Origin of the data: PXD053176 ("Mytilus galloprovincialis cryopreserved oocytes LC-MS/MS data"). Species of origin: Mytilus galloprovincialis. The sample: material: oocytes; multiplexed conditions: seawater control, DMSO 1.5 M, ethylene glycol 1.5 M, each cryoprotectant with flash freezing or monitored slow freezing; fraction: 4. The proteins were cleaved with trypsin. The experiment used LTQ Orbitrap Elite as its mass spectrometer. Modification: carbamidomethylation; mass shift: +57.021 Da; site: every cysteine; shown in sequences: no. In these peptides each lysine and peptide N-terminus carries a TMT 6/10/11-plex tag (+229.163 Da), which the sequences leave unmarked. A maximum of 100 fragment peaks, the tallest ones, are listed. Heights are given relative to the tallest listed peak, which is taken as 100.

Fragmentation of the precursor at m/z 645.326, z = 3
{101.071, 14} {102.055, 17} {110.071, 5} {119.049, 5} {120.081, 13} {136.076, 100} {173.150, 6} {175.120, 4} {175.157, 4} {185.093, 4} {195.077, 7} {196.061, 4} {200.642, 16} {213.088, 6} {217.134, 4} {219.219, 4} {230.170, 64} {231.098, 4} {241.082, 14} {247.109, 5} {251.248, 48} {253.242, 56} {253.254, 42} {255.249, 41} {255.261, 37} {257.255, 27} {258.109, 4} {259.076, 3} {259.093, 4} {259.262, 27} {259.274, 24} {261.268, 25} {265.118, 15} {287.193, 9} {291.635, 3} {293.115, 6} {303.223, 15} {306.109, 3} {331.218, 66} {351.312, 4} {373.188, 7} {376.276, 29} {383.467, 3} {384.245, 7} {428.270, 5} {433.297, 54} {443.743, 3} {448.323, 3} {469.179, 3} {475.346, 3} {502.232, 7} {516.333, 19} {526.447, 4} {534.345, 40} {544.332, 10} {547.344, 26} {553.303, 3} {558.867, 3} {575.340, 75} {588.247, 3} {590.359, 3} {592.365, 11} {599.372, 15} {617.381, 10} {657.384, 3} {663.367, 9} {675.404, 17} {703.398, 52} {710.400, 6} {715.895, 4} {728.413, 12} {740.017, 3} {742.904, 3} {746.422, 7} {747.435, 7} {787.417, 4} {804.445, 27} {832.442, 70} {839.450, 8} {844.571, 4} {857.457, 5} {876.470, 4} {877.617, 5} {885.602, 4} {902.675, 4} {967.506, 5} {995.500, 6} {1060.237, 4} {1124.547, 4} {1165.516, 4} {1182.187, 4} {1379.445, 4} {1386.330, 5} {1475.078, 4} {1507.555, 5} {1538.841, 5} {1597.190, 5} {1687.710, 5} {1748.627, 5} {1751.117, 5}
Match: TPFQEYEEM[+15.9949]TGK, probability 99%
Mods: oxidation on M9 | Formula: C80[13C]8H134N16[15N]2O28S | Monoisotopic mass: 1932.9545 Da | Organism: Mytilus galloprovincialis | Residues whose order the peaks leave open: E8-M9
Marked peaks:
101.07 → imm(Q)
102.06 → imm(E)
120.08 → imm(F)
136.08 → imm(Y)
230.17 → cleaved tag
231.10 → int. EE-CO
241.08 → int. EE-H2O
258.11 → int. QE
259.09 → int. EE
265.12 → int. EY-CO
293.12 → int. EY
303.22 → a1
306.11 → int. M[+15.9949]TG
331.22 → b1
373.19 → int. PFQ
376.28 → y1
428.27 → b2
433.30 → y2
502.23 → int. PFQE
516.33 → y3-H2O
534.35 → y3
547.34 → a3
575.34 → b3
617.38 → y4-CH4SO
663.37 → y4-H2O
675.40 → a4
703.40 → b4
746.42 → y5-CH4SO
804.45 → a5
832.44 → b5
967.51 → a6
995.50 → b6
1124.55 → b7